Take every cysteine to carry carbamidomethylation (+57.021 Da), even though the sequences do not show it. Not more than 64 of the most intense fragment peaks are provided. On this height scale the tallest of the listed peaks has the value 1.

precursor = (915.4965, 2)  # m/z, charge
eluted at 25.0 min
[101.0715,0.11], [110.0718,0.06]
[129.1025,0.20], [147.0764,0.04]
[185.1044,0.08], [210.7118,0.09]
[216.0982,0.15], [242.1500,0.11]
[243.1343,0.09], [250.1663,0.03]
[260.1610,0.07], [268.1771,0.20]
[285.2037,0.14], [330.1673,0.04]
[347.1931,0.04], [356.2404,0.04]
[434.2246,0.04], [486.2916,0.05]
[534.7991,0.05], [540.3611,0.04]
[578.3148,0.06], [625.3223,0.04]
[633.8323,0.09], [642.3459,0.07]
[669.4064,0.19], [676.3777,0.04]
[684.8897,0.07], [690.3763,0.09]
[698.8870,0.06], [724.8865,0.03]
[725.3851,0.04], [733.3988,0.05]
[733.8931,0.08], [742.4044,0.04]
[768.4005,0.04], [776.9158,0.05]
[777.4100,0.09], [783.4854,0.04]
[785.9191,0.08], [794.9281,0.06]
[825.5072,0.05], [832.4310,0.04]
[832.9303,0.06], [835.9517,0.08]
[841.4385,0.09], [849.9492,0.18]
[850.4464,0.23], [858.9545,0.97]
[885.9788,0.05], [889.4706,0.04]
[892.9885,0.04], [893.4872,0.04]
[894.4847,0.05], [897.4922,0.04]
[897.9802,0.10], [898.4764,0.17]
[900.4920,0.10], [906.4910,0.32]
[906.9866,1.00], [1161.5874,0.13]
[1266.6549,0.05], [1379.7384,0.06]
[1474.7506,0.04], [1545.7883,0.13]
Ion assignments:
| m/z | ion |
|---|---|
| 260.1610 | y2 |
| 347.1931 | y3 |
| 434.2246 | y4 |
| 1161.5874 | y10 |
| 1474.7506 | y13 |
| 1545.7883 | y14 |
| 285.2037 | b2 |
| 356.2404 | b3 |
| 540.3611 | b5 |
| 669.4064 | b6 |
| 825.5072 | b7 |
| 534.7991 | b9++ |
| 578.3148 | b10++ |
| 642.3459 | b11++ |
| 698.8870 | b12++ |
| 742.4044 | b13++ |
| 785.9191 | b14++ |
| 849.9492 | b15++ |
| 242.1500 | y2-H2O |
| 243.1343 | y2-NH3 |
| 330.1673 | y3-NH3 |
| 268.1771 | b2-NH3 |
| 1266.6549 | b11-NH3 |
| 633.8323 | b11-NH3++ |
| 1379.7384 | b12-NH3 |
| 690.3763 | b12-NH3++ |
| 733.3988 | b13-H2O++ |
| 733.8931 | b13-NH3++ |
| 776.9158 | b14-H2O++ |
| 777.4100 | b14-NH3++ |
| 841.4385 | b15-NH3++ |
| 906.4910 | precursor-H2O++ |
| 906.9866 | precursor-NH3++ |
| 216.0982 | SQ internal |
| 101.0715 | imm(Q) |
| 850.4464 | b15++ M+1 |
Sequences that fit:
#1 KRAALERENSQLSSQL	firm
Modified residues: none | Matched intensity: 62% | Bonds covered: 12 of 15 | Protein: Uncharacterized protein (BOX15_Mlig010720g2, A0A267EM05) | Protein positions: 437-452

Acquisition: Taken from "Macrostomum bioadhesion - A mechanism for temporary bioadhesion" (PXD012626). Taxonomy: Macrostomum lignano. Recorded for this sample: strain: DV1; material: tail tissue; extract: deglycosylated. The peptides result from digestion with Lys-N. For these measurements the instrument was Q Exactive and fragmentation was done by HCD.